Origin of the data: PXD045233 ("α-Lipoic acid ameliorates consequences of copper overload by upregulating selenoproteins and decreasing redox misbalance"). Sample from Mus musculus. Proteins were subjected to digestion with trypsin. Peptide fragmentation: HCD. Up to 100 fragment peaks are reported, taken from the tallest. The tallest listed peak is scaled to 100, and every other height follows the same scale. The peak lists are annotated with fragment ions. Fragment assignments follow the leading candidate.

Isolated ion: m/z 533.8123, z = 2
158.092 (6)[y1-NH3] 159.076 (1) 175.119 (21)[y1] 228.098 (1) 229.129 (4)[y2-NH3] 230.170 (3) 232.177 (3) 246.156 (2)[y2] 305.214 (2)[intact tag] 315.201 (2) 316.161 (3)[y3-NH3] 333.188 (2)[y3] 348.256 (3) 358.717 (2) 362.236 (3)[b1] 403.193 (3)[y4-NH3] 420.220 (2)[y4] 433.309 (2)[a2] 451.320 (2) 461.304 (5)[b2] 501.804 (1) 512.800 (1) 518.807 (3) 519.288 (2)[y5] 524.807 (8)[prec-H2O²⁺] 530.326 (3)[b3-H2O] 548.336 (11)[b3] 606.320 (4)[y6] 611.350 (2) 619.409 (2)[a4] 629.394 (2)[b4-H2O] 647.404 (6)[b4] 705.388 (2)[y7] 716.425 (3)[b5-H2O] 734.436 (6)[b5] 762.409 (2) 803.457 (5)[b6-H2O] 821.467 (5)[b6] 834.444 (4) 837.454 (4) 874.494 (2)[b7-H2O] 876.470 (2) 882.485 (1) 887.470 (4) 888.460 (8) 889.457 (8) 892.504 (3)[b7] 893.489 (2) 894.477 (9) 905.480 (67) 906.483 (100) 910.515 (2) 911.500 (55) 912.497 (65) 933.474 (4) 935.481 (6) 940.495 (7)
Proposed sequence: (+304.21)-GVSVSSAR
Reliability: very high
Mods: a TMTpro tag on the N-terminus
Elemental formula: C38[13C]7H80N12[15N]2O15
Calculated mass: 1065.6103 Da
Precursor mass error: -0.2 ppm
Intensity explained: 24%
Bonds covered: 7 of 7
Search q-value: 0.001
Measured neutral mass: 1065.610 Da
Stretches of unproven order: none